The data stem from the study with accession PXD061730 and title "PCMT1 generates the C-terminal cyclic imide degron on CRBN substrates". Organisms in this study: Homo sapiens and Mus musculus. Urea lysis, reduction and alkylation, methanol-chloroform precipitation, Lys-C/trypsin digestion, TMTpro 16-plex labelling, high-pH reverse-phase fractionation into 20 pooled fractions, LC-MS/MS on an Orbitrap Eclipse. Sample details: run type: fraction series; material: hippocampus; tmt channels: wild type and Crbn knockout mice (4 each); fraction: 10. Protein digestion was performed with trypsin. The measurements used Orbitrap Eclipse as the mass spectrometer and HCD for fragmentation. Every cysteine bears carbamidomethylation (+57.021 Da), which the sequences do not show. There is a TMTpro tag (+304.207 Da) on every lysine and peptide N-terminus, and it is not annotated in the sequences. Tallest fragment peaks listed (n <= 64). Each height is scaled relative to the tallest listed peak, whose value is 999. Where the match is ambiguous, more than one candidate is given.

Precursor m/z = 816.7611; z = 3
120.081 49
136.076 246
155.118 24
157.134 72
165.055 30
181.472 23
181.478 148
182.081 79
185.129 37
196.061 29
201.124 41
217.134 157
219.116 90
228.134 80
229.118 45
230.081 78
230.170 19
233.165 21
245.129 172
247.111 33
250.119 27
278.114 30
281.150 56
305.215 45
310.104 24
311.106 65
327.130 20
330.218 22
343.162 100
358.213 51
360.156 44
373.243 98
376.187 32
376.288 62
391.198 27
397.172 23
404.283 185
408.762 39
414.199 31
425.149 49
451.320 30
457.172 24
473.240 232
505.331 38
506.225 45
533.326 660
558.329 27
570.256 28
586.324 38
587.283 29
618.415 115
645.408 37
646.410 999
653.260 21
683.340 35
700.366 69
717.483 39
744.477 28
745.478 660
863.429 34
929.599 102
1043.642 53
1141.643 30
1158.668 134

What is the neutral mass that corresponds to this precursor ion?
2447.261 Da; that is (m/z − 1.00728) times 3.

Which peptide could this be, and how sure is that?
1) VEIVAINDPFIDLNYM[Oxidation]VY (good, 85%)
2) VEIVAINDP[Oxidation]FIDLNYMVY (speculative, 15%)
Too few site-determining ions to place the modification firmly.

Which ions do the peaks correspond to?
182.081 y_1, 281.150 y_2, 404.283 b_1, 533.326 b_2, 646.410 b_3, 745.478 b_4, 929.599 b_6, 1043.642 b_7, 1158.668 b_8, 1141.643 b_8-NH3, 376.288 a_1, 505.331 a_2, 618.415 a_3, 717.483 a_4, 157.134 internal AI-CO, 185.129 internal AI, 201.124 internal ID-CO, 217.134 internal PF-CO, 219.116 internal M[Oxidation]V-CO, 228.134 internal IN, 229.118 internal ID, 245.129 internal PF, 247.111 internal M[Oxidation]V, 250.119 internal NY-CO, 278.114 internal NY, 311.106 internal YM[Oxidation], 327.130 internal NDP, 343.162 internal IND, 358.213 internal PFI, 360.156 internal DPF, 376.187 internal FID, 391.198 internal LNY, 414.199 internal AIND, 425.149 internal NYM[Oxidation], 473.240 internal DPFI, 506.225 internal DLNY, 586.324 internal PFIDL, 700.366 internal PFIDLN, 120.081 imm. F, 136.076 imm. Y, 305.215 tag ion

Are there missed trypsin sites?
None.

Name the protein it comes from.
Glyceraldehyde-3-phosphate dehydrogenase (Gapdh, P16858, Mus musculus), residues 26 to 43; number of other genes with the same peptide: 2.